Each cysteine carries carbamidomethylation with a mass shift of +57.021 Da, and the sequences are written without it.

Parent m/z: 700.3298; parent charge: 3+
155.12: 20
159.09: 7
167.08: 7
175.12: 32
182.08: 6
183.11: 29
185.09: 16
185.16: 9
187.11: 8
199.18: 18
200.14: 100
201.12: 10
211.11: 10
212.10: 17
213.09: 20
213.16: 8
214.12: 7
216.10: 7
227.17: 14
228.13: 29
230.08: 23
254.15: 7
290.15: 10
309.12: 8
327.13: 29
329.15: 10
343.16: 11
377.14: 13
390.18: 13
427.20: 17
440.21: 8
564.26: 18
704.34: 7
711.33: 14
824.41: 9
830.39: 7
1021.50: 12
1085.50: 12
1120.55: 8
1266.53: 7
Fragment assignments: 175.12 (y1), 327.13 (b3), 213.09 (b2), 564.26 (y4), 427.20 (y3), 185.09 (a2), 711.33 (y5), 377.14 (internal-FND), 1085.50 (y8), 1021.50 (y8-CH4SO), 290.15 (y2), 329.15 (internal-NDV), 824.41 (y6), 440.21 (b4), 309.12 (b3-H2O), 830.39 (y13++)
Suggested sequence: DPNLFNDVVNM(+15.99)LFHHDR (confidence 99%)
PTMs: oxidation on M11
Theoretical neutral mass: 2097.9691 Da
Error: -0.7 ppm
Explained intensity: 38%
Backbone bonds with an ion: 10 of 16
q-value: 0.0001

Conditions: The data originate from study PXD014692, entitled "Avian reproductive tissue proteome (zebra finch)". Organism(s): Taeniopygia guttata. Experimental condition: run type: fraction series; extract: RIPA buffer protein extract, SDS-PAGE in-gel tryptic digest. Cleavage enzyme: trypsin. The mass spectrometer used was Q Exactive, with HCD as the fragmentation method.